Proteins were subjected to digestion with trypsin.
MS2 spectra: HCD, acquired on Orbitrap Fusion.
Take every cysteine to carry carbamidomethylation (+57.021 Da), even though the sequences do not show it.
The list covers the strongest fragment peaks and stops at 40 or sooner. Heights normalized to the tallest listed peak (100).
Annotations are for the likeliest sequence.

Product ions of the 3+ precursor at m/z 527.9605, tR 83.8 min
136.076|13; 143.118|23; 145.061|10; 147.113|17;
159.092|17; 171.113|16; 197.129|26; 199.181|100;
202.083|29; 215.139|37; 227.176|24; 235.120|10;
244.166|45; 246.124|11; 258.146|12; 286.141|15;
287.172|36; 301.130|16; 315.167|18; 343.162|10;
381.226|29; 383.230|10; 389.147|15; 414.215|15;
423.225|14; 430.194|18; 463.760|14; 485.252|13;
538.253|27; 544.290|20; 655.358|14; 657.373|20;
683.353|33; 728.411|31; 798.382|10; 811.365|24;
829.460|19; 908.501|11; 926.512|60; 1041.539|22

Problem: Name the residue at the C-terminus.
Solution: That is lysine (K).

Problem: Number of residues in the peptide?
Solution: Peptide length = 15 residues.

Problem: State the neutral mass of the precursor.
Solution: By the relation M = (m/z − 1.00728) × 3, M is 1580.860 Da.

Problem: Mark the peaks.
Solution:
y1: 147.113
y2: 244.166
y3: 381.226
y4: 544.290
y5: 657.373
y6: 728.411
y7: 829.460
y8: 926.512
y8++: 463.760
y9: 1041.539
b2: 227.176
y8-H2O: 908.501
a2: 199.181
internal GI-CO: 143.118
internal SG: 145.061
internal GI: 171.113
internal SGG: 202.083
internal HP: 235.120
internal LSG: 258.146
internal GID: 286.141
internal YH: 301.130
internal LSGG: 315.167
internal GGID: 343.162
internal PTAL: 383.230
internal LYH: 414.215
internal ALYH: 485.252
internal PTALYH: 683.353
Imm-Y: 136.076

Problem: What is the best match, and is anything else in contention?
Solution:
1. LLSGGIDPTALYHPK: 99%

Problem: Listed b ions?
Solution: b2.

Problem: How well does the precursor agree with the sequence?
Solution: That is an error of +2.2 ppm, since the calculated m/z is 527.9594.